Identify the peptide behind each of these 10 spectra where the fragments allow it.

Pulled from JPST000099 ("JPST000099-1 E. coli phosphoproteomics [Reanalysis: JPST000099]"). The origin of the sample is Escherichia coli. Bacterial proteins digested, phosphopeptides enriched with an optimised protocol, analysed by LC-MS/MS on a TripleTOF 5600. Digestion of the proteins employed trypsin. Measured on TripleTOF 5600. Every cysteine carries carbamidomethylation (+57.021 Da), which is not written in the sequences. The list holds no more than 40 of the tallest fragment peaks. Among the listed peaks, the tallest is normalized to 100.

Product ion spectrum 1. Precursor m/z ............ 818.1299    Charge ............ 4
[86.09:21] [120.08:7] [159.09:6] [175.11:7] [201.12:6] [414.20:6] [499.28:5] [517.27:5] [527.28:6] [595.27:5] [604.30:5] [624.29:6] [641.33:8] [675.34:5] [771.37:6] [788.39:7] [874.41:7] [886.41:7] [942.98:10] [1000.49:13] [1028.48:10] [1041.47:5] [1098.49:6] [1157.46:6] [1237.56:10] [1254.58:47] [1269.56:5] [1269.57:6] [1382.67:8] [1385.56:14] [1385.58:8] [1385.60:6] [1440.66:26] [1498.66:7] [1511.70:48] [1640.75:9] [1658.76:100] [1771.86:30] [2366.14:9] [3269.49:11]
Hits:
1) LGGGELNFSS[Phospho]DIDLIFAWPEHGCTQGGRR (toss-up)
2) LGGGELNFS[Phospho]SDIDLIFAWPEHGCTQGGRR (toss-up)
Same sequence; the site is what is uncertain.
Fragment ions (top candidate):
1658.76: y14
1511.70: y13
1254.58: y11
1771.86: y15
1440.66: y12
1385.56: b13
1000.49: y17++
3269.49: prec
1237.56: y11-NH3
942.98: y16++
1028.48: y9
1640.75: y14-H2O
641.33: b7
788.39: b8
874.41: y8-NH3
886.41: y15++
1498.66: b14
1157.46: b11
624.29: b7-NH3
414.20: b5
159.09: immonium W
771.37: b8-NH3
527.28: b6

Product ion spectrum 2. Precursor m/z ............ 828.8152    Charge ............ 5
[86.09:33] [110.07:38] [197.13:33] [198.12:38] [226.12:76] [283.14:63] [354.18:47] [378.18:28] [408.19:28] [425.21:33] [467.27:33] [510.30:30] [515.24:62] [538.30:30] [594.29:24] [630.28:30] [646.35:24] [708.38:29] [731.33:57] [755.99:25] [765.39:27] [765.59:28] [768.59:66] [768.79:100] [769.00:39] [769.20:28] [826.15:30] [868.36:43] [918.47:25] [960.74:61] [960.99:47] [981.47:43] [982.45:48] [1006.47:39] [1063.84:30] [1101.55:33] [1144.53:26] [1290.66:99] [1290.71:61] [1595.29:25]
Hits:
1) SDVPQGAAILGAISGAHHVHQM[Oxidation]AEHYGVPVILHTDHCAK (toss-up)
Fragment ions:
768.79: y36^5 13C
1290.66: y11
768.59: y36^5
515.24: y4
731.33: y6
354.18: internal-PQGA
868.36: y7
981.47: y8
86.09: immonium L/I
425.21: internal-PQGAA
630.28: y5
538.30: internal-PQGAAI
378.18: y3

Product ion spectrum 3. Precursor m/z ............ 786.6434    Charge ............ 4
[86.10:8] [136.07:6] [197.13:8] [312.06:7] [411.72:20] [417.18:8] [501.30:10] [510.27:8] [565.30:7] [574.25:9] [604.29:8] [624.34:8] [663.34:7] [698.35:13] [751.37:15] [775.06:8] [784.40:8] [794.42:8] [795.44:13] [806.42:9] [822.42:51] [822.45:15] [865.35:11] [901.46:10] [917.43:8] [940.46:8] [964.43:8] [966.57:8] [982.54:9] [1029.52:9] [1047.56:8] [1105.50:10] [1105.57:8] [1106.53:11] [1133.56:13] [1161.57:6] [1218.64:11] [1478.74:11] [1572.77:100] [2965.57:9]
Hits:
1) LENRTHAPVDFDTAVASTITSHDAGYINK (toss-up)
Fragment ions:
822.42: b7
411.72: b7++
751.37: b6
698.35: b12++
1133.56: b10
901.46: b8-H2O
574.25: internal-PVDFD
86.10: immonium L/I
917.43: y8
136.07: immonium Y
1161.57: y22++

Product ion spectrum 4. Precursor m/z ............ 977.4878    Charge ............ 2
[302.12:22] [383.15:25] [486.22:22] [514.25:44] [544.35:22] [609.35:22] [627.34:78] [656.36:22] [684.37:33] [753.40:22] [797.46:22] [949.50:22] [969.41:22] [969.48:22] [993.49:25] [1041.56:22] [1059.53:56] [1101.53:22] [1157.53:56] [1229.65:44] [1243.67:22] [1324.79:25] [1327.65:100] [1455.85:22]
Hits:
1) EGDVLLGISTS[Phospho]GNSANVIK (long shot)
2) EGDVLLGISTSGNS[Phospho]ANVIK (long shot)
3) EGDVLLGIST[Phospho]SGNSANVIK (long shot)
Same sequence; the site is what is uncertain.
Fragment ions (top candidate):
1327.65: y13
627.34: b6
1059.53: y11-H3PO4
1157.53: y11
514.25: b5
1229.65: y13-H3PO4
684.37: b7
383.15: b4-H2O
544.35: y5
797.46: b8
1455.85: y15-H3PO4

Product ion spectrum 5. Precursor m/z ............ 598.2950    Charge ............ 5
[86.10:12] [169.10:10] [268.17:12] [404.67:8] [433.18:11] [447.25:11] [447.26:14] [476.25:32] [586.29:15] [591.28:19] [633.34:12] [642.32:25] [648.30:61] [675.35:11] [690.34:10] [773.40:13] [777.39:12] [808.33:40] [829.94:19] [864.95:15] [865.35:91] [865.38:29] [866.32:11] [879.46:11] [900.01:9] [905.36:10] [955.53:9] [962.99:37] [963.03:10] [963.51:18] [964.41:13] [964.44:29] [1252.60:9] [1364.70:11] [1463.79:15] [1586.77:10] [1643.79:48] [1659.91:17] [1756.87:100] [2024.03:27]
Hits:
1) GGRT[Phospho]CHAAIIARELGIPAVVGCGDATER (very likely)
PTMs: phosphorylation on T4
Mass error: +4.0 ppm
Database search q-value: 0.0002
Fragment ions:
1756.87: b16
865.35: y8
648.30: y6
1643.79: b15
808.33: y7
962.99: b18++
476.25: y4
2024.03: b19
642.32: b18+++
591.28: y5
829.94: b16-H3PO4++
586.29: b16+++
773.40: b15-H3PO4++
964.41: y9
86.10: immonium L/I
268.17: internal-GIP
675.35: b19+++
433.18: y8++
169.10: internal-PA
1586.77: b14
404.67: y7++

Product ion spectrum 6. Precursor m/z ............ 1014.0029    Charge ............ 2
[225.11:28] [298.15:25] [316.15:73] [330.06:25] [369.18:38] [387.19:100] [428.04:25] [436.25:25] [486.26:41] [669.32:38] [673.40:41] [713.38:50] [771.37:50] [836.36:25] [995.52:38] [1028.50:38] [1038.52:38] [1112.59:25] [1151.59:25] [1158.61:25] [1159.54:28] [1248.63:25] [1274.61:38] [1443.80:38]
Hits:
1) SEVAVPGIDAS[Phospho]TFDGIIQK (likely)
2) SEVAVPGIDAST[Phospho]FDGIIQK (long shot)
Same sequence; the site is what is uncertain.
Fragment ions (top candidate):
387.19: b4
316.15: b3
771.37: y14++
486.26: b5
369.18: b4-H2O
1159.54: y10

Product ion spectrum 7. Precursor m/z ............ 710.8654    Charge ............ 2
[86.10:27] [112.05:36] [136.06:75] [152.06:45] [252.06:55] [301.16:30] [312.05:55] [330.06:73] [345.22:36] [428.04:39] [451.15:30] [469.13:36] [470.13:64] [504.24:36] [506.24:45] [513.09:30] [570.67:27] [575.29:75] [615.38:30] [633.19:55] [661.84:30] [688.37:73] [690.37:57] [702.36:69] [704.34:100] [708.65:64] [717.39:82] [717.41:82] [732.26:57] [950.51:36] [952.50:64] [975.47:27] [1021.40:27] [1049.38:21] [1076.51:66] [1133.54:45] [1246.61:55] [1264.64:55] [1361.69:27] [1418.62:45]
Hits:
1) RFGVEDGSVEGLR (very likely)
PTMs: none
Mass error: +3.9 ppm
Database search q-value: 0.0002
Fragment ions:
704.34: b6
717.39: y7
702.36: prec-NH3++
1076.51: b10
1246.61: b12
1264.64: y12
1133.54: b11
345.22: y3
86.10: immonium L/I

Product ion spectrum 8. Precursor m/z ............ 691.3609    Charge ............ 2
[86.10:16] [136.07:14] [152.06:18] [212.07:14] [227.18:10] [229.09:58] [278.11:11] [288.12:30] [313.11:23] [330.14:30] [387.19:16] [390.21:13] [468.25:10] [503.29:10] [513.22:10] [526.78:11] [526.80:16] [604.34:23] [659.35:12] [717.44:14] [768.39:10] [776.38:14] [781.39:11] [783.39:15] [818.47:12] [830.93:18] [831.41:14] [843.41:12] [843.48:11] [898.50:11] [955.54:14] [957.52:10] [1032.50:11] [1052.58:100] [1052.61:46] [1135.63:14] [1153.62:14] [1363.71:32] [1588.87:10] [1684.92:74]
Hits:
1) NNTPGNYTFILK (very likely)
PTMs: none
Mass error: +2.5 ppm
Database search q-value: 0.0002
Fragment ions:
1052.58: y9
229.09: b2
330.14: b3
313.11: b3-NH3
86.10: immonium L/I
526.80: y9++
1153.62: y10
212.07: b2-NH3
955.54: y8
1135.63: y10-H2O
898.50: y7

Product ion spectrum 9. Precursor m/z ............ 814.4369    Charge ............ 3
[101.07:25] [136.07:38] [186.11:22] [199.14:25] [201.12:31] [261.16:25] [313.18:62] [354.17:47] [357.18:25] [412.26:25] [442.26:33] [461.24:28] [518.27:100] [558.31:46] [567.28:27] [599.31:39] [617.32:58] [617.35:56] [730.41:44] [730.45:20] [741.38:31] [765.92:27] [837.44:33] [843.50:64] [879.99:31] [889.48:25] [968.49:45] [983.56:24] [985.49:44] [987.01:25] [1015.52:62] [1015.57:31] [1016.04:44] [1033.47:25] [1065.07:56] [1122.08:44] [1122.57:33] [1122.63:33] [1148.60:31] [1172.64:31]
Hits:
1) VVNVGDVVEVMVLDIDEERRR (very likely)
PTMs: none
Mass error: +5.9 ppm
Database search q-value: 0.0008
Fragment ions:
313.18: b3
1015.52: y17++
1065.07: y18++
1122.08: y19++
567.28: b6-NH3
765.92: y12++
987.01: y16++
199.14: b2
412.26: b4

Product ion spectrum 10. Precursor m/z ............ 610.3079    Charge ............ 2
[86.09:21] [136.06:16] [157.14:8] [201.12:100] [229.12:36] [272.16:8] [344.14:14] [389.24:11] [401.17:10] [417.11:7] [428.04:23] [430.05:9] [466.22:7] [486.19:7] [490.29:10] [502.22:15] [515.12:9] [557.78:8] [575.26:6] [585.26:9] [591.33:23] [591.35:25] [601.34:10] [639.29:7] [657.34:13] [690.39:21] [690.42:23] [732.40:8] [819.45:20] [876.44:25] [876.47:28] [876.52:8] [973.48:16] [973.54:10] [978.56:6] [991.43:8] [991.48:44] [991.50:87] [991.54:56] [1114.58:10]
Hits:
1) DIDGEVTTLEK (near certain)
PTMs: none
Mass error: +2.7 ppm
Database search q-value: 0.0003
Fragment ions:
201.12: a2
991.50: y9
229.12: b2
876.47: y8
591.33: y5
690.42: y6
86.09: immonium L/I
819.45: y7
973.48: y9-H2O
344.14: b3
389.24: y3
401.17: b4
490.29: y4